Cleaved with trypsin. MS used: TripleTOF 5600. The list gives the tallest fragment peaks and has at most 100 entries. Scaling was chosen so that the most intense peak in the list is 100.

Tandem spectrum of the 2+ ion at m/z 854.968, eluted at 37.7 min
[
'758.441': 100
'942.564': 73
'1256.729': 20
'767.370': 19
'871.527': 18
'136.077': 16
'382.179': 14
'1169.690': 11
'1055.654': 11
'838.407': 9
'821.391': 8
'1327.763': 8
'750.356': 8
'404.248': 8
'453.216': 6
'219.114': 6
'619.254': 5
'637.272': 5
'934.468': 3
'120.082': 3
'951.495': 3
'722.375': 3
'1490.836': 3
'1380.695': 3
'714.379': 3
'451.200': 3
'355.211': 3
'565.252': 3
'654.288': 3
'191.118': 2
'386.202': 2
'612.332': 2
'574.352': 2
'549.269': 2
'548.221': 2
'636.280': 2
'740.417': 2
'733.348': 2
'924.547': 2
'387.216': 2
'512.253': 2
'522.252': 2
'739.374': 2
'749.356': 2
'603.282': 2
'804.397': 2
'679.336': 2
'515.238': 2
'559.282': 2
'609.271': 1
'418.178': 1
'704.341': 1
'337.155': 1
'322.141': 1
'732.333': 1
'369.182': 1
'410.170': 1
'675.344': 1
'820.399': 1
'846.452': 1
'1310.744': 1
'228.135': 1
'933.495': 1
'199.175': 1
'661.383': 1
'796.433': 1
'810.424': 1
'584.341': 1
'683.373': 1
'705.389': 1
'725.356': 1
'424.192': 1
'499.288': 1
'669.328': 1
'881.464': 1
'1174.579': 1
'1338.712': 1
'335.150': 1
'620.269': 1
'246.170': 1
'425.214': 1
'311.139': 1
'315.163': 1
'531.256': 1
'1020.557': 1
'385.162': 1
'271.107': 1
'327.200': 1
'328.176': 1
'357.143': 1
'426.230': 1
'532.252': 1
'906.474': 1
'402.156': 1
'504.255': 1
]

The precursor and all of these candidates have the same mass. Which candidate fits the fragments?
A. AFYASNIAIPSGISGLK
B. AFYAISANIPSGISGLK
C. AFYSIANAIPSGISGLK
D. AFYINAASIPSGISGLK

Pick A, AFYASNIAIPSGISGLK. A count of matched b and y ions gives 18 for A, 13 for B, 13 for C and 11 for D.

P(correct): 0.99
Annotation: {"758.441": "y8", "942.564": "y10", "1256.729": "y13", "767.370": "b7", "871.527": "y9", "136.077": "imm Y", "382.179": "b3", "1169.690": "y12", "1055.654": "y11", "838.407": "b8", "821.391": "b8-NH3", "1327.763": "y14", "750.356": "b7-NH3", "404.248": "y4", "453.216": "b4", "219.114": "b2", "637.272": "b6-NH3", "934.468": "b9-NH3", "120.082": "imm F", "951.495": "b9", "1490.836": "y15", "654.288": "b6", "191.118": "a2", "386.202": "internal ASNI", "574.352": "y6", "636.280": "b6-H2O", "740.417": "y8-H2O", "924.547": "y10-H2O", "739.374": "a7", "749.356": "b7-H2O", "322.141": "internal YAS", "820.399": "b8-H2O", "846.452": "p-NH3^2", "1310.744": "y14-NH3", "228.135": "internal NI", "933.495": "b9-H2O", "661.383": "y7", "1174.579": "b12-H2O", "311.139": "internal FY"}